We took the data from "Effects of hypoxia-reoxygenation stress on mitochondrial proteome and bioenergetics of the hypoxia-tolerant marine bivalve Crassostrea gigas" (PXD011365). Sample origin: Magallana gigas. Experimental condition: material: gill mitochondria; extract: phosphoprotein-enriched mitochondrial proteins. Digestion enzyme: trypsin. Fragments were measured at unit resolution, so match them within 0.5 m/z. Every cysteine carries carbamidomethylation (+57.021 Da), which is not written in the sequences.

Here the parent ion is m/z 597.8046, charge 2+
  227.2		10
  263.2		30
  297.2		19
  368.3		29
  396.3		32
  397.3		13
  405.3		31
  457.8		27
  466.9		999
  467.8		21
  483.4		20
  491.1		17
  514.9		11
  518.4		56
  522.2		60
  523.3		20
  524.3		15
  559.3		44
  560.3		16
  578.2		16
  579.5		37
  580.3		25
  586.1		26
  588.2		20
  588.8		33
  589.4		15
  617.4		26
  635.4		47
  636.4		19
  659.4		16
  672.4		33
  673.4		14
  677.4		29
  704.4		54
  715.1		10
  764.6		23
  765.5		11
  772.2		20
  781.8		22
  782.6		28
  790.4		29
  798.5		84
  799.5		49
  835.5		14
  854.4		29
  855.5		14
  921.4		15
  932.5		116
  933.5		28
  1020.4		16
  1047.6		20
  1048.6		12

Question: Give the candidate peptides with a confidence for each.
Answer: FDPMSVLMVR
Est. probability: 99%

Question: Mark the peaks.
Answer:
  466.9 y8^2
  932.5 y8
  518.4 y4
  704.4 y6
  588.8 parent-H2O^2
  405.3 y3
  263.2 b2
  677.4 b6
  790.4 b7
  933.5 y8 isotope
  457.8 y8-H2O^2
  617.4 y5
  1047.6 y9
  1048.6 y9 isotope

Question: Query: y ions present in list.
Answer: y3, y4, y5, y6, y8 and y9.